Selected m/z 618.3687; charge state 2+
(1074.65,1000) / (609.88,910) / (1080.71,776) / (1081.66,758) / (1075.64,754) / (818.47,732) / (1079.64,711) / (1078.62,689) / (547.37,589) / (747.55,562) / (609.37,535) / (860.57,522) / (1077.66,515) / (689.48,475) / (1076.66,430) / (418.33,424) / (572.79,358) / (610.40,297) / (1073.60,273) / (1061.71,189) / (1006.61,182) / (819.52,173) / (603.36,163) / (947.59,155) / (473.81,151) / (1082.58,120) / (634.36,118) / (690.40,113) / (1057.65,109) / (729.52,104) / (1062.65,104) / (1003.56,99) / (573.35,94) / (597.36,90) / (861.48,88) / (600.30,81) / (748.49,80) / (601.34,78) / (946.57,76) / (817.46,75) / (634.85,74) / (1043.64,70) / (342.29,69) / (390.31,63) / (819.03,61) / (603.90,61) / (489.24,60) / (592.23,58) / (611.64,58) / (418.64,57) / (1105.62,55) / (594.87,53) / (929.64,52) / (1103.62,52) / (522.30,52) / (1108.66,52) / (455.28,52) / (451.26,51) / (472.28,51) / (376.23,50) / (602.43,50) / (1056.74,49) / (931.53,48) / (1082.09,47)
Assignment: [TMTpro]-IESILSNR - 99%
Mods: a TMTpro tag on the N-terminus | Molecular formula: C47[13C]7H95N13[15N]2O17 | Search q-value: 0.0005
Explained peaks:
m/z 376.23: y3
m/z 390.31: a1
m/z 418.33: b1
m/z 472.28: y4-NH3
m/z 489.24: y4
m/z 547.37: b2
m/z 609.37: parent-H2O++
m/z 634.36: b3
m/z 689.48: y6
m/z 690.40: y6 13C
m/z 729.52: b4-H2O
m/z 747.55: b4
m/z 748.49: b4 13C
m/z 818.47: y7
m/z 860.57: b5
m/z 861.48: b5 13C
m/z 929.64: b6-H2O
m/z 947.59: b6
m/z 1043.64: b7-H2O
m/z 1061.71: b7
m/z 1062.65: b7 13C

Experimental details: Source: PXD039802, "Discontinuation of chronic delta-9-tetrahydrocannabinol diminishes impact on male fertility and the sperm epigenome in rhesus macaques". Taxon: Macaca mulatta. Recorded for this sample: run type: fraction series; material: seminal fluid; mixed conditions: pre-THC, moderate THC, heavy THC and post-discontinuation samples plus pooled reference. Digestion enzyme: trypsin. The data come from Orbitrap Fusion. Fragments were measured at unit resolution, so match them within 0.5 m/z.